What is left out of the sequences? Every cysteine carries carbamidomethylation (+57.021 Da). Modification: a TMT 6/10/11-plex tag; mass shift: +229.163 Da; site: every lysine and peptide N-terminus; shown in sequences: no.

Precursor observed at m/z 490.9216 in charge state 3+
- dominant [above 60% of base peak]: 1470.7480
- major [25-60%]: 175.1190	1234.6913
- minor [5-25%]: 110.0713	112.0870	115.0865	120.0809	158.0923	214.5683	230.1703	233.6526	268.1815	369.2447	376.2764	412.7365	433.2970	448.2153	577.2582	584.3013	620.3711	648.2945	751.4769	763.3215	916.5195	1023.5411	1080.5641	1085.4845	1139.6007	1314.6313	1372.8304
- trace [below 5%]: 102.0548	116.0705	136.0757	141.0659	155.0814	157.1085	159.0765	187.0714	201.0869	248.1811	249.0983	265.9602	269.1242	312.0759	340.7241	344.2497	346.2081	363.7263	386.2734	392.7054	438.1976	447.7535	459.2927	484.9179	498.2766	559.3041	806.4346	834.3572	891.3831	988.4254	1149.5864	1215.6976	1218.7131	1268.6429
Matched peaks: immonium E 102.0548 | immonium R-NH3 112.0870 | y1-H2O 157.1085 | y1-NH3 158.0923 | y1 175.1190 | intact tag 230.1703 | b2-NH3++ 233.6526 | b5-NH3++ 346.2081 | b1 386.2734 | internal-PPGAD 438.1976 | b7++ 447.7535 | y4 448.2153 | prec-H2O+++ 484.9179 | y5 577.2582 | b10++ 584.3013 | b4-NH3 620.3711 | y6 648.2945 | y7 763.3215 | b6-NH3 806.4346 | y8 834.3572 | y9 891.3831 | y10 988.4254 | b8 1023.5411 | b9 1080.5641 | y11 1085.4845 | b10-H2O 1149.5864 | prec 1470.7480
First choice: RPPGADAEGSER
Posterior probability: 99%
PTMs: only the fixed ones | Chemical formula: C57[13C]4H100N19[15N]O22 | Monoisotopic mass: 1469.7426 Da | Error: +0.3 ppm | Share of listed intensity explained: 57% | Bond coverage: 11 of 11 | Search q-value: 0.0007 | Precursor neutral mass: 1469.743 Da | Order not fixed by the main ion series: none

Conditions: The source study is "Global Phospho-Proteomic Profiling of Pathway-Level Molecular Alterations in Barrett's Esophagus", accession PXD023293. The sample was sourced from Homo sapiens. Conditions of this sample: material: esophageal biopsy; multiplexed: Barrett's esophagus, paired adjacent normal and non-Barrett's control biopsies. The sample was digested using trypsin. Source instrument: Q Exactive HF-X. Peaks come from MaxQuant's processed lists, in which most multiply charged fragments are given as 1+.